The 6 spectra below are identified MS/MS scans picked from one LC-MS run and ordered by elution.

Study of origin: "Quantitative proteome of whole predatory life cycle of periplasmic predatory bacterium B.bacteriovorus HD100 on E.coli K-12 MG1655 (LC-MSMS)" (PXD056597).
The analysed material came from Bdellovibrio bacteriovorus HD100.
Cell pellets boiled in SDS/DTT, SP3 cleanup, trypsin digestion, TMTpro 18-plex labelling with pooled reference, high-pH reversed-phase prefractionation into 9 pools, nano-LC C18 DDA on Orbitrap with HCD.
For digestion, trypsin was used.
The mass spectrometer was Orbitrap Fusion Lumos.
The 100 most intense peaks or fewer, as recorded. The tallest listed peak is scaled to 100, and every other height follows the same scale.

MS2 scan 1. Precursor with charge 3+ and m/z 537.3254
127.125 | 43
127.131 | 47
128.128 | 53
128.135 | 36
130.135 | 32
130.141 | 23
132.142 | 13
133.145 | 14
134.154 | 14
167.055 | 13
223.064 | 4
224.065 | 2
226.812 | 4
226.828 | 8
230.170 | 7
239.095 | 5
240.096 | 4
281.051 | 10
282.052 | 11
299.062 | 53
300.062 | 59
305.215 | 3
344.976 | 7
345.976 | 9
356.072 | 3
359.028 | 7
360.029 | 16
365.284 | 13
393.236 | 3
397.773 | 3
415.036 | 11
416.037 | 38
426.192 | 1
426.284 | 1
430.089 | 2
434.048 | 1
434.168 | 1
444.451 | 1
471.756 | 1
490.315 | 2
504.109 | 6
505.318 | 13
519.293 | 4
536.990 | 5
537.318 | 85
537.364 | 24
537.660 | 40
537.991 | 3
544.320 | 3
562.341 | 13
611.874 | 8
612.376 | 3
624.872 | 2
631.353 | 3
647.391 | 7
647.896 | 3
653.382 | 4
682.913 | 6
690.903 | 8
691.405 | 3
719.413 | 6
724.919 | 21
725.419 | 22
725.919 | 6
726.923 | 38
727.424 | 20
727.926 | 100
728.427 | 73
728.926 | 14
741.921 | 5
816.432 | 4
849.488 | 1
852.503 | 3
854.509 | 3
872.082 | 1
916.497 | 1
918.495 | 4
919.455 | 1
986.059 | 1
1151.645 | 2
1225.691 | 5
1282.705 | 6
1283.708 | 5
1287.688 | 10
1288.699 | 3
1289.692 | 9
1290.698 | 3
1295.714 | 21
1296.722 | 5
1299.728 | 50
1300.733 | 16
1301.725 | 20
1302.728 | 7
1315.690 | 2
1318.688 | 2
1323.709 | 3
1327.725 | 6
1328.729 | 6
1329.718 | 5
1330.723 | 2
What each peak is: [(544.32, "y6"), (631.35, "y7 +S"), (816.43, "y9 +GQ"), (624.87, "y10++ +K[TMTpro]"), (397.77, "b2++ +[TMTpro]-GK[TMTpro]"), (426.28, "b3++ +G"), (490.32, "b4++ +Q"), (562.34, "b6++ +SG"), (611.87, "b7++ +V"), (647.39, "b8++ +A"), (682.91, "b9++ +A"), (305.22, "intact tag"), (127.13, "reporter"), (127.13, "reporter"), (128.13, "reporter"), (128.14, "reporter"), (130.14, "reporter"), (130.14, "reporter"), (132.14, "reporter"), (133.15, "reporter"), (134.15, "reporter"), (612.38, "b7++ isotope"), (647.90, "b8++ isotope")]
Candidate sequences:
* [TMTpro]-GK[TMTpro]GQSGVAAAR: 0.90
Chemical formula: C56[13C]14H122N18[15N]4O20

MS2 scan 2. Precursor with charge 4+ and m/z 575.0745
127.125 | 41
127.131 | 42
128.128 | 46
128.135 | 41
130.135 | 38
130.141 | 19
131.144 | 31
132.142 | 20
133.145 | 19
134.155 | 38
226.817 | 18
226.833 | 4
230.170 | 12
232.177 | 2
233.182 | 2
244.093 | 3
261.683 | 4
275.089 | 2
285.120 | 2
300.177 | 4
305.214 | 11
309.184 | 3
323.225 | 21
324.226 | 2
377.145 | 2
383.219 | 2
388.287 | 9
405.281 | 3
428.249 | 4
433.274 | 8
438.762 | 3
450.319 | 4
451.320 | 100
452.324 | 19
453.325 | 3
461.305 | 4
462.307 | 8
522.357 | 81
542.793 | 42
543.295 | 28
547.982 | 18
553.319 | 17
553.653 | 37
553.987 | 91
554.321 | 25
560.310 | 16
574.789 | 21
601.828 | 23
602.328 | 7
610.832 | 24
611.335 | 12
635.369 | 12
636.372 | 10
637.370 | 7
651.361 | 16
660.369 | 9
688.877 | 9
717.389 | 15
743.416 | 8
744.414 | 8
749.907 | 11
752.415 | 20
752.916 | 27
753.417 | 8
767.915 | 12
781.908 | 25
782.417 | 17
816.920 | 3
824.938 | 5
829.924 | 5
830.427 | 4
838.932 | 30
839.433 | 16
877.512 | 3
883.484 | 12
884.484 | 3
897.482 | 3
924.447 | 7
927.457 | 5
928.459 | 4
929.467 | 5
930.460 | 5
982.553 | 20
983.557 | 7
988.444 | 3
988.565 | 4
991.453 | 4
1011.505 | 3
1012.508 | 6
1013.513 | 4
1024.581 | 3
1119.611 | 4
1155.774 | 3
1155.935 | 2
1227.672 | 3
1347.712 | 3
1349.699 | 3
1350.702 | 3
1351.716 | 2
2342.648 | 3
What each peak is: [(451.32, "y1 +K[TMTpro]"), (522.36, "y2 +A"), (261.68, "y2++"), (883.48, "b5"), (982.55, "b6 +V"), (1119.61, "b7 +H"), (560.31, "b7++"), (610.83, "b8++ +T"), (660.37, "b9++ +V"), (688.88, "b10++ +G"), (717.39, "b11++ +G"), (781.91, "b12++ +E"), (838.93, "b13++ +N"), (601.83, "b8-H2O++"), (651.36, "b9-H2O++"), (829.92, "b13-H2O++"), (244.09, "internal EN"), (305.21, "intact tag"), (127.13, "reporter"), (127.13, "reporter"), (128.13, "reporter"), (128.14, "reporter"), (130.14, "reporter"), (130.14, "reporter"), (131.14, "reporter"), (132.14, "reporter"), (133.15, "reporter"), (134.16, "reporter"), (452.32, "y1 isotope"), (453.33, "y1 2nd isotope"), (602.33, "b8-H2O++ isotope"), (611.34, "b8++ isotope"), (830.43, "b13-H2O++ isotope"), (839.43, "b13++ isotope"), (884.48, "b5 isotope"), (983.56, "b6 isotope")]
Candidate sequences:
* [TMTpro]-TNSIYVHTVGGENVAK[TMTpro]: 0.99
Chemical formula: C89[13C]14H167N23[15N]4O31

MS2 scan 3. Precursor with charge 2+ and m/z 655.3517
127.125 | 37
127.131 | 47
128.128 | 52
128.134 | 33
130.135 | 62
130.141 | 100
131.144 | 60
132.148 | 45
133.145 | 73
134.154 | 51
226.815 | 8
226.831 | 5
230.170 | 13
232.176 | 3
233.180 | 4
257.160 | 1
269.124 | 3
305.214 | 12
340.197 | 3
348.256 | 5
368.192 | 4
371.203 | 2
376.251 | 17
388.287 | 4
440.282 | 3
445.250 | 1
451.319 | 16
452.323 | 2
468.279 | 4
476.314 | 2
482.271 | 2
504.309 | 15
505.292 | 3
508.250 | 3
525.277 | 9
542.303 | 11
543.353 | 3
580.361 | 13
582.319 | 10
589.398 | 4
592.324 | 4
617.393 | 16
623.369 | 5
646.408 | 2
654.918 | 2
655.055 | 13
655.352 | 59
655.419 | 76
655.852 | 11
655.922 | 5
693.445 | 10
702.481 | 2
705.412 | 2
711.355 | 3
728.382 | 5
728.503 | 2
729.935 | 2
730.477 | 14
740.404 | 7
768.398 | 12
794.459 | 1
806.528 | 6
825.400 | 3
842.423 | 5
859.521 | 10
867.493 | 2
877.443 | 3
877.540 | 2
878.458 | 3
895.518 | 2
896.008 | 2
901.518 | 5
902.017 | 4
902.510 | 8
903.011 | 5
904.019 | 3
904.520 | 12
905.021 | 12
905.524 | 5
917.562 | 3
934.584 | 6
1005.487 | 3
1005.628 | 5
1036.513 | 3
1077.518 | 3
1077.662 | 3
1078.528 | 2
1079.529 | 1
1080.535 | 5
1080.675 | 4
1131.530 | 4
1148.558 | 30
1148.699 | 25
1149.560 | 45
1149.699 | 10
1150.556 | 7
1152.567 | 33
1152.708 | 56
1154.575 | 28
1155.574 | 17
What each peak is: [(445.25, "y4"), (542.30, "y5 +P"), (728.38, "y6 +W"), (842.42, "y7 +N"), (468.28, "b1 +[TMTpro]-Y"), (582.32, "b2 +N"), (768.40, "b3 +W"), (1036.51, "b6 +PGN"), (257.16, "y2-NH3"), (371.20, "y3-NH3"), (525.28, "y5-NH3"), (711.36, "y6-NH3"), (825.40, "y7-NH3"), (440.28, "a1"), (740.40, "a3"), (655.35, "precursor++"), (305.21, "intact tag"), (127.13, "reporter"), (127.13, "reporter"), (128.13, "reporter"), (128.13, "reporter"), (130.14, "reporter"), (130.14, "reporter"), (131.14, "reporter"), (132.15, "reporter"), (133.15, "reporter"), (134.15, "reporter"), (655.85, "precursor++ isotope")]
Candidate sequences:
* [TMTpro]-YNWPGNVR: 0.90
Chemical formula: C54[13C]7H89N15[15N]2O15

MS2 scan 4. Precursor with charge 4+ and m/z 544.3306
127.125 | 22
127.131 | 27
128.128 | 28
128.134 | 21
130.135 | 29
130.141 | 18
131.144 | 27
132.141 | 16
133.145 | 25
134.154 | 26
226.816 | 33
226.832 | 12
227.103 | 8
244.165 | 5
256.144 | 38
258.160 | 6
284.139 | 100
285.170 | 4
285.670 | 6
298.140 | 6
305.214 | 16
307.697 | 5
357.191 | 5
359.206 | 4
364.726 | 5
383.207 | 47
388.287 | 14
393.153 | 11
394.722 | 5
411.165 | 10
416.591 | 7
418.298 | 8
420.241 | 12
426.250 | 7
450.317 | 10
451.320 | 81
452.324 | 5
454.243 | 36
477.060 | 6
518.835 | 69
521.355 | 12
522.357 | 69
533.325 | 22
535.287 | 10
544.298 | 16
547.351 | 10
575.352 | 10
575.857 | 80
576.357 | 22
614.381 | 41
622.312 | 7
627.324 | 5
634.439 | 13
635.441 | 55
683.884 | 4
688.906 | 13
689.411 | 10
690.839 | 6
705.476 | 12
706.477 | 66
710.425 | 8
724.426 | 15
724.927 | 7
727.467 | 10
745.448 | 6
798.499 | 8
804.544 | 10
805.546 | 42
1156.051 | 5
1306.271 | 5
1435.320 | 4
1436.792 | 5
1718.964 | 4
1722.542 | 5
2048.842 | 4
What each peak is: [(451.32, "y1 +K[TMTpro]"), (614.38, "y2 +Y"), (307.70, "y2++"), (727.47, "y3 +L"), (798.50, "y4 +A"), (420.24, "b1 +[TMTpro]-D"), (533.33, "b2 +L"), (518.84, "b4++ +AK[TMTpro]"), (575.86, "b5++ +N"), (688.91, "b7++ +PE"), (724.43, "b8++ +A"), (298.14, "internal PEA"), (305.21, "intact tag"), (127.13, "reporter"), (127.13, "reporter"), (128.13, "reporter"), (128.13, "reporter"), (130.14, "reporter"), (130.14, "reporter"), (131.14, "reporter"), (132.14, "reporter"), (133.15, "reporter"), (134.15, "reporter"), (452.32, "y1 isotope"), (576.36, "b5++ isotope"), (689.41, "b7++ isotope"), (724.93, "b8++ isotope")]
Candidate sequences:
* [TMTpro]-DLAK[TMTpro]NPEALYK[TMTpro]: 0.99
Chemical formula: C81[13C]21H167N17[15N]6O27

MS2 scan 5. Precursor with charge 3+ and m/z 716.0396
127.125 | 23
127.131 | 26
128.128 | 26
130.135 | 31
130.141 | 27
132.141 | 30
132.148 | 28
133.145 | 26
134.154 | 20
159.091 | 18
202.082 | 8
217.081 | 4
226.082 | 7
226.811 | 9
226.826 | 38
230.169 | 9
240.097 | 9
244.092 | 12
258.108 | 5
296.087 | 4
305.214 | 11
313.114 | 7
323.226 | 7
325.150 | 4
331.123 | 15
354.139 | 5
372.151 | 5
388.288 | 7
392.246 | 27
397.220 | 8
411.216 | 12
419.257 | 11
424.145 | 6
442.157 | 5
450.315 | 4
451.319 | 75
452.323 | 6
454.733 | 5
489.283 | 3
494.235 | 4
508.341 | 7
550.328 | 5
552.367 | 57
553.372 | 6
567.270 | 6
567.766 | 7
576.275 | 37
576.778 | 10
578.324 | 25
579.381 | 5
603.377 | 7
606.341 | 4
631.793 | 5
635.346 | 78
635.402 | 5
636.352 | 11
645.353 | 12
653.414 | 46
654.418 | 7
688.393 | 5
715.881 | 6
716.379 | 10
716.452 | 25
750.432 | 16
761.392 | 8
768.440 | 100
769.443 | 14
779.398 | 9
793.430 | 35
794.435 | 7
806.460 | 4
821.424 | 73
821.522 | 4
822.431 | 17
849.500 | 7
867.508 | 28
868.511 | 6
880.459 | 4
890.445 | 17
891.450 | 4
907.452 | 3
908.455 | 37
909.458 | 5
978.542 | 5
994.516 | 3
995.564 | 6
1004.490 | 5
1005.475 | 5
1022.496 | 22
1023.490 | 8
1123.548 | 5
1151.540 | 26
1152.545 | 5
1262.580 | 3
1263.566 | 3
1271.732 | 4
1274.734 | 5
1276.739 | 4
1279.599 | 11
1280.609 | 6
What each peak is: [(451.32, "y1 +K[TMTpro]"), (552.37, "y2 +T"), (653.41, "y3 +T"), (768.44, "y4 +D"), (867.51, "y5 +V"), (995.56, "y6 +Q"), (392.25, "b1 +[TMTpro]-S"), (578.32, "b2 +W"), (635.35, "b3 +G"), (821.42, "b4 +W"), (908.46, "b5 +S"), (1022.50, "b6 +N"), (1151.54, "b7 +E"), (1279.60, "b8 +Q"), (635.40, "y3-H2O"), (750.43, "y4-H2O"), (849.50, "y5-H2O"), (978.54, "y6-NH3"), (489.28, "y6-H2O++"), (890.45, "b5-H2O"), (1004.49, "b6-H2O"), (1005.48, "b6-NH3"), (1262.58, "b8-NH3"), (550.33, "a2"), (793.43, "a4"), (880.46, "a5"), (1123.55, "a7"), (202.08, "internal SN"), (217.08, "internal DT"), (226.08, "internal NE-H2O"), (240.10, "internal EQ-H2O"), (244.09, "internal NE"), (258.11, "internal EQ"), (313.11, "internal SNE-H2O"), (331.12, "internal SNE"), (354.14, "internal NEQ-H2O"), (372.15, "internal NEQ"), (159.09, "immonium W"), (305.21, "intact tag"), (127.13, "reporter"), (127.13, "reporter"), (128.13, "reporter"), (130.14, "reporter"), (130.14, "reporter"), (132.14, "reporter"), (132.15, "reporter"), (133.15, "reporter"), (134.15, "reporter"), (452.32, "y1 isotope"), (553.37, "y2 isotope"), (636.35, "b3 isotope"), (654.42, "y3 isotope"), (769.44, "y4 isotope"), (794.44, "a4 isotope"), (822.43, "b4 isotope"), (868.51, "y5 isotope"), (891.45, "b5-H2O isotope"), (909.46, "b5 isotope"), (1023.49, "b6 isotope"), (1152.55, "b7 isotope"), (1280.61, "b8 isotope")]
Candidate sequences:
* [TMTpro]-SWGWSNEQVDTTK[TMTpro]: 0.99
Chemical formula: C83[13C]14H146N20[15N]4O30

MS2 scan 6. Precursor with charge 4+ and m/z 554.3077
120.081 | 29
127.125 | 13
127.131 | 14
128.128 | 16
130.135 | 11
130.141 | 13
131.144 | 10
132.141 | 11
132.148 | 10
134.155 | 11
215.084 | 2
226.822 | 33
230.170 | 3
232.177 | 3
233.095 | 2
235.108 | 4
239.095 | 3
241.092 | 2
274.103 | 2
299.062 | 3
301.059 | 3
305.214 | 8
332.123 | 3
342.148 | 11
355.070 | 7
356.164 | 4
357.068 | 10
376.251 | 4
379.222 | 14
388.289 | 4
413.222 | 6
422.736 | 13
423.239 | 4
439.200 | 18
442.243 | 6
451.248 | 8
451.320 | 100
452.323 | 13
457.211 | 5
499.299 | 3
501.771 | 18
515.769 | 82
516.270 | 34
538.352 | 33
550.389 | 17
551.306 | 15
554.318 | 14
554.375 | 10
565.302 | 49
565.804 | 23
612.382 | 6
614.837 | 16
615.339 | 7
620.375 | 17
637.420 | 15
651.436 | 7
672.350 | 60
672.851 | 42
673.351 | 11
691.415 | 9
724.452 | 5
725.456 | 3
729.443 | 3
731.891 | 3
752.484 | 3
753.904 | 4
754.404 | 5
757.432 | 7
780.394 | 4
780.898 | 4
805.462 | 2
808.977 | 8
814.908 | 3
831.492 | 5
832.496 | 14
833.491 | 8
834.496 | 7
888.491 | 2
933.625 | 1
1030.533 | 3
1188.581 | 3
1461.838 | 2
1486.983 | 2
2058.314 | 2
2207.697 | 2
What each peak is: [(451.32, "y1 +K[TMTpro]"), (550.39, "y2 +V"), (637.42, "y3 +S"), (724.45, "y4 +S"), (376.25, "b1 +[TMTpro]-A"), (620.38, "b3 +ML"), (757.43, "b4 +H"), (379.22, "b4++"), (422.74, "b5++ +S"), (451.25, "b6++ +G"), (1030.53, "b7 +E"), (515.77, "b7++"), (565.30, "b8++ +V"), (614.84, "b9++ +V"), (672.35, "b10++ +D"), (442.24, "b6-H2O++"), (780.39, "b12-H2O++"), (729.44, "a4"), (235.11, "internal FS"), (274.10, "internal SGE"), (120.08, "immonium F"), (305.21, "intact tag"), (127.13, "reporter"), (127.13, "reporter"), (128.13, "reporter"), (130.14, "reporter"), (130.14, "reporter"), (131.14, "reporter"), (132.14, "reporter"), (132.15, "reporter"), (134.16, "reporter"), (423.24, "b5++ isotope"), (452.32, "y1 isotope"), (516.27, "b7++ isotope"), (565.80, "b8++ isotope"), (615.34, "b9++ isotope"), (672.85, "b10++ isotope"), (673.35, "b10++ 2nd isotope"), (725.46, "y4 isotope"), (780.90, "b12-H2O++ isotope")]
Candidate sequences:
* [TMTpro]-AMLHSGEVVDFSSVK[TMTpro]: 0.99
Chemical formula: C86[13C]14H162N20[15N]4O29S